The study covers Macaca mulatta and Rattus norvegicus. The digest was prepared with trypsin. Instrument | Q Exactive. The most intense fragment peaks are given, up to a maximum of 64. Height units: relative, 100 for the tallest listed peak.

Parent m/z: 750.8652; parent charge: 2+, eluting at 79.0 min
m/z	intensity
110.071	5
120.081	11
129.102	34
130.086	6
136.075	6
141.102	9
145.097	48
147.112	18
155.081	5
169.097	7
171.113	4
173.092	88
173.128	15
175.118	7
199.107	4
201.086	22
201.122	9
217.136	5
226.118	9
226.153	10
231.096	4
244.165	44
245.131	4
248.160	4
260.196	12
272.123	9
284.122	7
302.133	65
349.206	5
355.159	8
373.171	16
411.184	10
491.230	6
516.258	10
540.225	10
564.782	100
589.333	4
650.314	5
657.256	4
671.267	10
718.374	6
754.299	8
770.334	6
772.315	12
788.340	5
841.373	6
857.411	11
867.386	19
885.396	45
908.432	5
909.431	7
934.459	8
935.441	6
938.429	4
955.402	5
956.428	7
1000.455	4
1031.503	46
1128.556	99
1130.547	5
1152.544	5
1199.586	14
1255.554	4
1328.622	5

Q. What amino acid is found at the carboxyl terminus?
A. Residue: lysine (K).

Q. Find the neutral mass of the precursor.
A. It is 1499.716 Da, since (m/z − 1.00728) × 2 gives that value.

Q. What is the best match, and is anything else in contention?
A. TAEAPPSEEMTLPK
How sure: 99%
Could also be: n/a

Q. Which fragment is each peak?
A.
y10++ 564.782
y10 1128.556
b2 173.092
b3 302.133
a2 145.097
y9 1031.503
y2 244.165
y1-H2O 129.102
int. AE 201.086
y1 147.112
b4 373.171
y11 1199.586
y2-H2O 226.153
int. PPSEEM 671.267
y9++ 516.258
int. PPSEE 540.225
int. PPSE 411.184
int. AEA 272.123
int. AP-CO 141.102
y8 934.459
b4-H2O 355.159
b3-H2O 284.122
int. AP 169.097
y1-NH3 130.086
y6 718.374
b2-H2O 155.081
y12 1328.622
y5 589.333

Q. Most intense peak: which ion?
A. m/z: 564.782 | Ion: y10++ | Description: the last 10 residues (PPSEEMTLPK), charge 2+